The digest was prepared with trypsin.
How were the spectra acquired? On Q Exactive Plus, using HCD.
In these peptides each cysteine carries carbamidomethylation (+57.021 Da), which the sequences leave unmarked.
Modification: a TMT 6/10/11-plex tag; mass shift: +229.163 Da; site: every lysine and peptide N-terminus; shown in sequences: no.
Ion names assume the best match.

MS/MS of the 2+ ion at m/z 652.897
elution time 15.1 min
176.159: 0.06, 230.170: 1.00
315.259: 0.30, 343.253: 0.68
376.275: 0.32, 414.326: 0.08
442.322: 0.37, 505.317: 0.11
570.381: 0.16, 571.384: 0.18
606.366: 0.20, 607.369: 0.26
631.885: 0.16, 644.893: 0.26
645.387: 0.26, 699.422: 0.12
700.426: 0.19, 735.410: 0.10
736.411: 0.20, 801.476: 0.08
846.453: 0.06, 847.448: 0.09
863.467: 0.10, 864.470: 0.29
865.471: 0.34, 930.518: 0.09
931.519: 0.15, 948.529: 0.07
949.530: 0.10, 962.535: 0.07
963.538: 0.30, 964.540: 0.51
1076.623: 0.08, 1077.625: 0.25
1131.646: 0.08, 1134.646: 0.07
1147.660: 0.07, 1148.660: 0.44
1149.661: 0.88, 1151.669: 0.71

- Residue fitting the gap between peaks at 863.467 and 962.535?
  The distance between the peaks is 99.068, which fits the residue mass of valine (V), 99.068.

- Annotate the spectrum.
  230.170	intact tag
315.259	a1
343.253	b1
376.275	y1
414.326	a2
442.322	b2
505.317	y2
570.381	b3
606.366	y3
699.422	b4
735.410	y4
863.467	y5
962.535	y6

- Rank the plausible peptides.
  LVQETEK (0.90)

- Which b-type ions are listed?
  b1, b2, b3 and b4.

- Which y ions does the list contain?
  y1, y2, y3, y4, y5 and y6.